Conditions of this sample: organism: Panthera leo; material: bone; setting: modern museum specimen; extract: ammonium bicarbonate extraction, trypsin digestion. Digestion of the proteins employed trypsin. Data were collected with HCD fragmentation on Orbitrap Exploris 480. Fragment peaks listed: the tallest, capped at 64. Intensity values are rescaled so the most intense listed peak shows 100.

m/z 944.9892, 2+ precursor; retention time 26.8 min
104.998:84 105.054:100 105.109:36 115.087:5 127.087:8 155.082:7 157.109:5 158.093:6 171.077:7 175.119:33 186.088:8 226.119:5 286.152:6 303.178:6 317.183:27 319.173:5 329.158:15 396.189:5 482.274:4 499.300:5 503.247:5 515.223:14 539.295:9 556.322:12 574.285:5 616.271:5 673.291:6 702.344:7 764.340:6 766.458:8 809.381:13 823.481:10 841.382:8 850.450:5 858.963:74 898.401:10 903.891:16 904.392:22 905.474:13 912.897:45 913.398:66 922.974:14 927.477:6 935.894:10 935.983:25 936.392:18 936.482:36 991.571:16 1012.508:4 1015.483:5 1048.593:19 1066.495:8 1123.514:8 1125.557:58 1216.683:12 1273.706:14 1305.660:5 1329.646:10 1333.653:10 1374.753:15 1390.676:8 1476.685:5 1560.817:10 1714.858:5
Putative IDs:
1. GDRGETGPAGPAGPIGPVGAR: confident, 99%
Modified residues: none; Molecular formula: C79H129N27O27; Theoretical neutral mass: 1887.9551 Da; Explained intensity: 41%; Order taken from the database: G1-D2, G4-E5, P8-A9, P11-A12, P14-I15, P17-V18, G19-A20
Explained peaks:
y1: 175.119
y3: 303.178
y5: 499.300
y6: 556.322
y8: 766.458
y9: 823.481
y11: 991.571
y12: 1048.593
y14: 1216.683
y15: 1273.706
y16: 1374.753
y18: 1560.817
y19++: 858.963
b3: 329.158
b5: 515.223
b6: 616.271
b7: 673.291
b9: 841.382
b10: 898.401
b12: 1066.495
b13: 1123.514
b15: 1333.653
b16: 1390.676
b20: 1714.858
y1-H2O: 157.109
y1-NH3: 158.093
y3-NH3: 286.152
y5-NH3: 482.274
y6-NH3: 539.295
y19-NH3++: 850.450
a15: 1305.660
precursor-H2O++: 935.983
precursor-NH3++: 936.482
internal GPA: 226.119